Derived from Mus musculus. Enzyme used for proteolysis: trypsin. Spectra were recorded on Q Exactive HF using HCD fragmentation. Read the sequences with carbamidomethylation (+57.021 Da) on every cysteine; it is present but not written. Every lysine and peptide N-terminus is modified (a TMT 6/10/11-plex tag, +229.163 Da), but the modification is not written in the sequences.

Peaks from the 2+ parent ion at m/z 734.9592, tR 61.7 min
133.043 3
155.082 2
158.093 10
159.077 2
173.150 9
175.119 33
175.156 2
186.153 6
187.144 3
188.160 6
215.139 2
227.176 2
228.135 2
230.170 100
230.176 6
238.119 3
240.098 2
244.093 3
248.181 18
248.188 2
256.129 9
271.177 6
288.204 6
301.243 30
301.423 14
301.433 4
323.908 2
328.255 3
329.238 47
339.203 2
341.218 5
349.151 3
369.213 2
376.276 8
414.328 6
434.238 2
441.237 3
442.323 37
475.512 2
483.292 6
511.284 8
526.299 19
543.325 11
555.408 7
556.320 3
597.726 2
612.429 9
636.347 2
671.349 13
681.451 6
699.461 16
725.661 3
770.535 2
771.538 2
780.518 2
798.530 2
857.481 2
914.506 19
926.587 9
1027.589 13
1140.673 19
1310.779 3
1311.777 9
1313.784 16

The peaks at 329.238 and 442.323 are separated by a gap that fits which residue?
A difference of 113.085 is observed; it matches leucine or isoleucine (L/I), residue mass 113.084.

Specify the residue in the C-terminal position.
Residue: arginine (R).

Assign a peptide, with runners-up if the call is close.
VLIGSVQPGTLR
Posterior probability: 0.99

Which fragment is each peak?
155.082 is int(PG), 158.093 is y1-NH3, 159.077 is int(GT), 175.119 is y1, 187.144 is int(TL-CO), 215.139 is int(TL), 227.176 is int(LI), 228.135 is int(VQ), 230.170 is whole tag, 238.119 is int(PGT-H2O), 256.129 is int(PGT), 271.177 is y2-NH3, 288.204 is y2, 301.243 is a1, 329.238 is b1, 369.213 is int(PGTL), 414.328 is a2, 442.323 is b2, 526.299 is y5-NH3, 543.325 is y5, 555.408 is b3, 612.429 is b4, 681.451 is b5-H2O, 699.461 is b5, 770.535 is a6, 771.538 is a6 isotope, 780.518 is b6-H2O, 798.530 is b6, 857.481 is y8, 914.506 is y9, 926.587 is b7, 1027.589 is y10, 1140.673 is y11

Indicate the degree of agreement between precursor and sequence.
Calc. m/z 734.9561, error +4.2 ppm.

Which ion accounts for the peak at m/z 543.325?
The identity of the m/z 543.325 peak is y5: the last 5 residues (PGTLR), charge 1+.

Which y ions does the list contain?
y1, y2, y5, y8, y9, y10 and y11.